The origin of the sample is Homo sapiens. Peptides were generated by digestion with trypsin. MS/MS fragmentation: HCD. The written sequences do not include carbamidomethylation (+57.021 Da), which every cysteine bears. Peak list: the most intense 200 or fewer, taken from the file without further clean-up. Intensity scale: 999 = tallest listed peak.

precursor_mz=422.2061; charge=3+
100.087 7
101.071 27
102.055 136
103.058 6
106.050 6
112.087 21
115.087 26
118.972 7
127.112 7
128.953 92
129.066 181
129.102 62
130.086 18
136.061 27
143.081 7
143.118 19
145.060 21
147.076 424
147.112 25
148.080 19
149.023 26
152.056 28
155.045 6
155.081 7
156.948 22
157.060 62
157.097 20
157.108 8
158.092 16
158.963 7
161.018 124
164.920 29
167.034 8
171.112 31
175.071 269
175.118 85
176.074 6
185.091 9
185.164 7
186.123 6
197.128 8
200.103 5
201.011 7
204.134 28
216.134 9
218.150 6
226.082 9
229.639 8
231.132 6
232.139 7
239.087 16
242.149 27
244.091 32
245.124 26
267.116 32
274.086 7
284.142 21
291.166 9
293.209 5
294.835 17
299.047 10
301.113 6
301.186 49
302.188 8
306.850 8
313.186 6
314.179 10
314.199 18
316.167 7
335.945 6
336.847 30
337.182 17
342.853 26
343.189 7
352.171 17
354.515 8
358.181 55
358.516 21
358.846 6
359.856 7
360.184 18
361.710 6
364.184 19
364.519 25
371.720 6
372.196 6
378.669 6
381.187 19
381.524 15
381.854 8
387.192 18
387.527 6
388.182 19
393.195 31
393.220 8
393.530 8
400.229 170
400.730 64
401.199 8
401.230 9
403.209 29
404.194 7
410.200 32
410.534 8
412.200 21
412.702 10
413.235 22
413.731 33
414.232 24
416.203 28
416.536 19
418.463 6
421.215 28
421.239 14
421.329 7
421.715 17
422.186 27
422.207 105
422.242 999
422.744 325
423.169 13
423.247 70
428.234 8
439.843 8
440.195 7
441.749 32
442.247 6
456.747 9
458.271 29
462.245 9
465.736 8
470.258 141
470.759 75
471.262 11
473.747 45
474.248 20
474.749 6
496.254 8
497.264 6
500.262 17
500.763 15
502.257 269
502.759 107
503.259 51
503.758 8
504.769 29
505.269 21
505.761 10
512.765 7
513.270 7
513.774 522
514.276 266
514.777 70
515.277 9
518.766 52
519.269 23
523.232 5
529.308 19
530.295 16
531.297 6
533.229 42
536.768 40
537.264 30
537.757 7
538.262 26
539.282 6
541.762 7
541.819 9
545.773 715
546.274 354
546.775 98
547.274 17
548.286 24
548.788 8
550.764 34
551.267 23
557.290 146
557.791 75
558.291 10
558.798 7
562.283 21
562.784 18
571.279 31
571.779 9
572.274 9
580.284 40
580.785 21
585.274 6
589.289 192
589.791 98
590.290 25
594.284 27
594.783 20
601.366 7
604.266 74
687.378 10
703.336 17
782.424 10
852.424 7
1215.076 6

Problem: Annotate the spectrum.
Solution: {"112.087": "imm. R-NH3", "145.060": "SG internal", "147.076": "a2", "148.080": "a2 M+1", "157.060": "b2-H2O", "157.108": "y1-H2O", "158.092": "y1-NH3", "175.071": "b2", "175.118": "y1", "176.074": "b2 M+1", "197.128": "PV internal", "229.639": "y4++", "244.091": "b3-H2O", "245.124": "y2-NH3", "301.113": "b4-H2O", "364.184": "y11+++", "364.519": "y11+++ M+1", "371.720": "y7++", "393.195": "y12+++", "393.530": "y12+++ M+1", "400.229": "y8++", "400.730": "y8++ M+1", "401.230": "y8++ M+2", "416.203": "precursor-H2O+++", "416.536": "precursor-H2O+++ M+1", "422.207": "precursor+++", "441.749": "y9-CH4SO++", "442.247": "y9-CH4SO++ M+1", "458.271": "y4", "470.258": "y10-CH4SO++", "470.759": "y10-CH4SO++ M+1", "471.262": "y10-CH4SO++ M+2", "473.747": "y9++", "474.248": "y9++ M+1", "474.749": "y9++ M+2", "502.257": "y10++", "502.759": "y10++ M+1", "503.259": "y10++ M+2", "503.758": "y10++ M+3", "513.774": "y11-CH4SO++", "514.276": "y11-CH4SO++ M+1", "514.777": "y11-CH4SO++ M+2", "515.277": "y11-CH4SO++ M+3", "529.308": "y5", "536.768": "y11-H2O++", "537.264": "y11-H2O++ M+1", "545.773": "y11++", "546.274": "y11++ M+1", "546.775": "y11++ M+2", "547.274": "y11++ M+3", "557.290": "y12-CH4SO++", "557.791": "y12-CH4SO++ M+1", "558.291": "y12-CH4SO++ M+2", "558.798": "y12-CH4SO++ M+3", "580.284": "y12-H2O++", "580.785": "y12-H2O++ M+1", "589.289": "y12++", "589.791": "y12++ M+1", "590.290": "y12++ M+2", "782.424": "y8-NH3"}

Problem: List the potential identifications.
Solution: SSSGM[Oxidation]GGRAPVSR (confident, 99%)